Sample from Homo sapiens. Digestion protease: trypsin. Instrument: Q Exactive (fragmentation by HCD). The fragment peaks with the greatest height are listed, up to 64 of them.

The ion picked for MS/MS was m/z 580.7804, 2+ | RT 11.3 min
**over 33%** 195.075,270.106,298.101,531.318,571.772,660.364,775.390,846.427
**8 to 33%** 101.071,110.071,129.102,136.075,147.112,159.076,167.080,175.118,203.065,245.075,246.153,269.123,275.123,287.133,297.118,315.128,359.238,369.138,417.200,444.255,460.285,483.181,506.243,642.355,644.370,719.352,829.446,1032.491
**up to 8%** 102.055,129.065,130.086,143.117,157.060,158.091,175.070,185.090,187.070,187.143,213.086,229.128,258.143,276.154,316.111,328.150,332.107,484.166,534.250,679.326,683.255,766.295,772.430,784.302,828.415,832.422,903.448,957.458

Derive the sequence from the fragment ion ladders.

With a charge of 2+, the precursor at m/z 580.7804 amounts to 1159.546 Da as a neutral molecule.

y fragments, read from the C-terminus, starting with one water and one proton (19.018):
y1 175.118: +156.100 = R
y2 246.153: +71.035 = A
y3 359.238: +113.085 = L/I
y4 460.285: +101.047 = T
y5 531.318: +71.033 = A
y6 660.364: +129.046 = E
y7 775.390: +115.026 = D
y8 846.427: +71.037 = A
y9 1032.491: +186.064 = E(+57.02)
MH+ minus the last y ion: 128.06 = Q

Answer: the peptide is QE[Carbamidomethyl]ADEATLAR, with calculated mass 1159.547 Da. These steps cannot tell L from I.

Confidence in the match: fairly confident
Fragment ions:
101.071: a1
102.055: E immonium
158.091: y1-NH3
159.076: internal-AD-CO
175.118: y1
187.070: internal-AD
229.128: y2-NH3
245.075: internal-DE
246.153: y2
287.133: a2
297.118: b2-H2O
298.101: b2-NH3
315.128: b2
316.111: internal-ADE
359.238: y3
369.138: b3-NH3
460.285: y4
483.181: b4-H2O
484.166: b4-NH3
531.318: y5
571.772: prec-H2O++
642.355: y6-H2O
660.364: y6
683.255: b6-H2O
775.390: y7
784.302: b7-H2O
828.415: y8-H2O
846.427: y8
1032.491: y9